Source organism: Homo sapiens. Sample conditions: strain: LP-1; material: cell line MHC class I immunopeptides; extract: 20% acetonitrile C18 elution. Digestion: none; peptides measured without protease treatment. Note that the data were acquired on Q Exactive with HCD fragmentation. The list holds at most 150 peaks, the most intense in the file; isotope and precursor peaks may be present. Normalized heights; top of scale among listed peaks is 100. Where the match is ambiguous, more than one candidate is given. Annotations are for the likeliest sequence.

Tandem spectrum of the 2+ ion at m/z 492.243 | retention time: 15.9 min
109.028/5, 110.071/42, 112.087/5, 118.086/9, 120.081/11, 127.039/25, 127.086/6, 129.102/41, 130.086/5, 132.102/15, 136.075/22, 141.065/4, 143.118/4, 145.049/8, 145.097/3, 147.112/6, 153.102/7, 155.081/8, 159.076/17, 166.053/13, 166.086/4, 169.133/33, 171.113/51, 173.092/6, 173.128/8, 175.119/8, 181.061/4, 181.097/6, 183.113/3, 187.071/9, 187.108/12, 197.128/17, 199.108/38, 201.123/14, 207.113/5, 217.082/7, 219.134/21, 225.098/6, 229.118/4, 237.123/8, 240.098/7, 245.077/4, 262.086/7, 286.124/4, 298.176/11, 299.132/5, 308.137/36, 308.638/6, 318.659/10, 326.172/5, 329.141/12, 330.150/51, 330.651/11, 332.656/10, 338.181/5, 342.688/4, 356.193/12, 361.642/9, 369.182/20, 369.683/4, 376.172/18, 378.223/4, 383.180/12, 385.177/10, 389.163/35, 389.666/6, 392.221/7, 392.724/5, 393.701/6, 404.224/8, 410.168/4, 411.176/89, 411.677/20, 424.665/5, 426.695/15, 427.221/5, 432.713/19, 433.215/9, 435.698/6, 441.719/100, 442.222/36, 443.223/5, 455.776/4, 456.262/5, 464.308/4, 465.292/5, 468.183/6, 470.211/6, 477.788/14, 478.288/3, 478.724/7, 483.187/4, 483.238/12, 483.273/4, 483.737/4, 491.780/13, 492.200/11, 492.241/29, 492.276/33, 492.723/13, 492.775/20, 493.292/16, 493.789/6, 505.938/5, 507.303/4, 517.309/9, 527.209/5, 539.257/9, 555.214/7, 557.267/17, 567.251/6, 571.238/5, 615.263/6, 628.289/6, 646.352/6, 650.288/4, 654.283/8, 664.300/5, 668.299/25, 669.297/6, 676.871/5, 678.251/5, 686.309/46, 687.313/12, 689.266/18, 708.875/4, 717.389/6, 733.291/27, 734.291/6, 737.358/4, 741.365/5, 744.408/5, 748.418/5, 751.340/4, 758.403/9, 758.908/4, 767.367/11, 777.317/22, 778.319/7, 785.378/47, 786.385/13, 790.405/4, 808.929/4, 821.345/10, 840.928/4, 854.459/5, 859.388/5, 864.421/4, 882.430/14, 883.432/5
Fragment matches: 132.10 y1 +L | 219.13 y2 +S | 356.19 y3 +H | 557.27 y5 +NS | 686.31 y6 +E | 785.38 y7 +V | 882.43 y8 +P | 441.72 y8++ | 199.11 b2 +TP | 298.18 b3 +V | 427.22 b4 +E | 628.29 b6 +NS | 383.18 b7++ +H | 426.70 b8++ +S | 201.12 y2-H2O | 338.18 y3-H2O | 539.26 y5-H2O | 668.30 y6-H2O | 767.37 y7-H2O | 864.42 y8-H2O | 432.71 y8-H2O++ | 181.10 b2-H2O | 171.11 a2 | 483.24 precursor-H2O++ | 492.24 precursor++ | 326.17 int. PVE | 468.18 int. ENSH | 664.30 int. PVENSH | 110.07 Imm-H | 433.22 y8-H2O++ isotope | 442.22 y8++ isotope | 483.74 precursor-H2O++ isotope | 669.30 y6-H2O isotope | 687.31 y6 isotope | 786.39 y7 isotope | 883.43 y8 isotope
Candidate sequences:
1. TPVENSHSL (99%)
Backbone bonds with an ion: 7 of 8; Species: Homo sapiens; Measured neutral mass: 982.471 Da